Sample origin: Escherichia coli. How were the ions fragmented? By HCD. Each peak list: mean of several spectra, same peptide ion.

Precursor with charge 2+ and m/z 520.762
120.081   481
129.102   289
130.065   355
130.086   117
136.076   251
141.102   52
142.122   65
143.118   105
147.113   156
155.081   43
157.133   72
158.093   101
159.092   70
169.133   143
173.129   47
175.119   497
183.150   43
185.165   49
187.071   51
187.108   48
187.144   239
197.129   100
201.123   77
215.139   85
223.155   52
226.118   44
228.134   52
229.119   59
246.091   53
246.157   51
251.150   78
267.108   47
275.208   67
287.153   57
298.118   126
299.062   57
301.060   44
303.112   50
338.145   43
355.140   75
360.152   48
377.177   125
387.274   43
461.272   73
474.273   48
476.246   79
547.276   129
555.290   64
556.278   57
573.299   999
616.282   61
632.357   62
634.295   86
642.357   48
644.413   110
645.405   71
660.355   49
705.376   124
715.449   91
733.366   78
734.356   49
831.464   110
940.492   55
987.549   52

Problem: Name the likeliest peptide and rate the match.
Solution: Q(-17.03)WGLPVSDR
Confidence: almost certain
Could also be: -

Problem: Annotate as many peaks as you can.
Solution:
- 175.119: y1 +R
- 377.177: y3 +SD
- 476.246: y4 +V
- 573.299: y5 +P
- 287.153: y5 2+
- 298.118: b2 +Q(-17.03)W
- 355.140: b3 +G
- 158.093: y1-NH3
- 360.152: y3-NH3
- 555.290: y5-H2O
- 556.278: y5-NH3
- 733.366: b7-H2O
- 734.356: b7-NH3
- 159.092: immonium W

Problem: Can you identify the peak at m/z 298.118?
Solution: That's b2 at m/z 298.118, in other words the first 2 residues (QW), charge 1+.